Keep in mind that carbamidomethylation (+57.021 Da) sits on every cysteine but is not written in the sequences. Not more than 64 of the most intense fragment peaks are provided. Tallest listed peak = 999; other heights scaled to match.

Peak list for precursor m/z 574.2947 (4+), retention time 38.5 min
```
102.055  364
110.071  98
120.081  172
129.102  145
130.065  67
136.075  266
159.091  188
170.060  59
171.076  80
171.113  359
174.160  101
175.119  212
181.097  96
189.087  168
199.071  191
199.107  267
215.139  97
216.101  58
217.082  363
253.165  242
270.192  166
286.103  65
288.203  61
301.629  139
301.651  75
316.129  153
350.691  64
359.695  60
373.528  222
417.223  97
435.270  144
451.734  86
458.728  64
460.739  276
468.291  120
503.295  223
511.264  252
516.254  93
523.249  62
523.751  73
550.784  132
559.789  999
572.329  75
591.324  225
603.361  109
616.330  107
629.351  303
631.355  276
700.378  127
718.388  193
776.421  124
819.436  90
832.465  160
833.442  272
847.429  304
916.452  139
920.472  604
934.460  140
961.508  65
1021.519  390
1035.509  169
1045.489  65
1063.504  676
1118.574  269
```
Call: LRPTYSESELPTSGFGHFIR
How sure: 0.99
PTMs: none
Chemical formula: C104H156N28O31
Monoisotopic mass: 2293.1491 Da
Bonds covered: 17 of 19
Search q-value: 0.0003
Observed mass: 2293.150 Da
Order not shown by the fragments: L1-R2, P3-T4
What each peak is:
175.119 y1
288.203 y2
435.270 y3
572.329 y4
629.351 y5
776.421 y6
833.442 y7
417.223 y7(2+)
920.472 y8
460.739 y8(2+)
1021.519 y9
511.264 y9(2+)
1118.574 y10
559.789 y10(2+)
373.528 y10(3+)
616.330 y11(2+)
270.192 b2
468.291 b4
631.355 b5
718.388 b6
359.695 b6(2+)
847.429 b7
934.460 b8
1063.504 b9
451.734 y8-18(2+)
550.784 y10-18(2+)
253.165 b2-17
700.378 b6-18
350.691 b6-18(2+)
916.452 b8-18
458.728 b8-18(2+)
1045.489 b9-18
523.249 b9-18(2+)
603.361 a5
819.436 a7
1035.509 a9
171.076 int TS-18
171.113 int PT-28
181.097 int PT-18
189.087 int TS
199.071 int SE-18
199.107 int PT
217.082 int SE
102.055 imm E
110.071 imm H
120.081 imm F
136.075 imm Y
523.751 b9-18(2+) isotope

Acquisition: The biological source of the sample is Xenopus laevis. The sample: material: calvaria bone (frontoparietal); time: stage NF60 (metamorphic tadpole). The sample was digested using trypsin. Instrument used: Q Exactive HF-X. Fragmentation used: HCD.